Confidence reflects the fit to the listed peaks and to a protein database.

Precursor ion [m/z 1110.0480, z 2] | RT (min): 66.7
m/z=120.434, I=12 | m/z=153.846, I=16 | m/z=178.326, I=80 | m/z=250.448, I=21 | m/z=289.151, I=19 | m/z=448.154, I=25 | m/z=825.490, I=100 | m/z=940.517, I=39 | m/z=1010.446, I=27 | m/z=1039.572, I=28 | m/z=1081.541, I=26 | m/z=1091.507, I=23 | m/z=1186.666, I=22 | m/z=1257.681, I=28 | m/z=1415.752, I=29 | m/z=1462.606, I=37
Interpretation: TEVGNESSSAAFVDPQAQLLR
Estimated confidence: 0.90
Modifications: none | Molecular formula: C94H151N27O35 | Error: -2.3 ppm | Matched intensity: 46% | Bond coverage: 6 of 20 | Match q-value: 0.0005 | Taxon: Rhodotorula toruloides | Neutral mass: 2218.081 Da | Order not fixed by the main ion series: T1-S8, S9-A10, P15-R21
What each peak is: y7 = 825.490; y8 = 940.517; y9 = 1039.572; y10 = 1186.666; y11 = 1257.681; y13 = 1415.752

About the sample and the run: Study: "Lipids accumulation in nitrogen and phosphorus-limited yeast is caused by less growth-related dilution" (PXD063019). The study's record names Yarrowia lipolytica and Rhodotorula toruloides. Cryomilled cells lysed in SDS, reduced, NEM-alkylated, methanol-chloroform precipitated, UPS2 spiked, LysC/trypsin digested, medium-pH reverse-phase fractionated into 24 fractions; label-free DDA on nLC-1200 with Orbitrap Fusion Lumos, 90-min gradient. Experimental condition: strain: IFO0880; material: cells; method: label-free data-dependent acquisition, Orbitrap Fusion Lumos. Cleaved with trypsin. The data were collected using HCD fragmentation.